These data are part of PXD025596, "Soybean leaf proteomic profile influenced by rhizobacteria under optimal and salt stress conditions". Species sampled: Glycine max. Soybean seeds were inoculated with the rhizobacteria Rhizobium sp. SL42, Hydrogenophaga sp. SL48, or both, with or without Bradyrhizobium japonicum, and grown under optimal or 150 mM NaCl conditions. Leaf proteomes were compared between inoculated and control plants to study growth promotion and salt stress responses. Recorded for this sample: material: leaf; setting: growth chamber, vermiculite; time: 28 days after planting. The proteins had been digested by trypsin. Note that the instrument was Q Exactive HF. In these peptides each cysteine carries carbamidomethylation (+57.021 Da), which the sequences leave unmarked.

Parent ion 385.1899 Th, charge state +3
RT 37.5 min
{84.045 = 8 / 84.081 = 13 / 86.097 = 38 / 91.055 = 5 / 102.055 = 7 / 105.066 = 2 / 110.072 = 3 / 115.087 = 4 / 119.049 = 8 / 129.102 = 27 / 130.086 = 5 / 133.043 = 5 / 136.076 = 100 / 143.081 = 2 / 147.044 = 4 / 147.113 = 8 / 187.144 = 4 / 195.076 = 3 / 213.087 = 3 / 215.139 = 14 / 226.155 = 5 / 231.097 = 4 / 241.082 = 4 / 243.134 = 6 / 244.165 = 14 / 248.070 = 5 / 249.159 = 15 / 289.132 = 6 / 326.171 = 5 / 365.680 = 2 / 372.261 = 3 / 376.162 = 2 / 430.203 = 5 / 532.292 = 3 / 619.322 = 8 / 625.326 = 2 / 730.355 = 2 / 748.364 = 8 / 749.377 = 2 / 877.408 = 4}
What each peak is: 147.113 = y1, 244.165 = y2, 372.261 = y3, 532.292 = y4, 619.322 = y5, 748.364 = y6, 877.408 = y7, 129.102 = y1-H2O, 130.086 = y1-NH3, 226.155 = y2-H2O, 730.355 = y6-H2O, 365.680 = y6-H2O++, 430.203 = y7-H2O++, 249.159 = a2, 215.139 = int. LE-CO, 243.134 = int. LE, 248.070 = int. SC, 289.132 = int. CK, 376.162 = int. SCK, 84.045 = imm(E-H2O), 84.081 = imm(K-NH3), 86.097 = imm(L/I), 102.055 = imm(E), 133.043 = imm(C(cam)), 136.076 = imm(Y)
Best match: YLEESCKPK
Match probability: 99%
Close rivals: nothing close
Chemical formula: C50H80N12O17S | Calculated monoisotopic mass: 1152.5485 Da | Intensity explained: 85% | Backbone bonds with an ion: 7 of 8 | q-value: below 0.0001 | Measured neutral mass: 1152.548 Da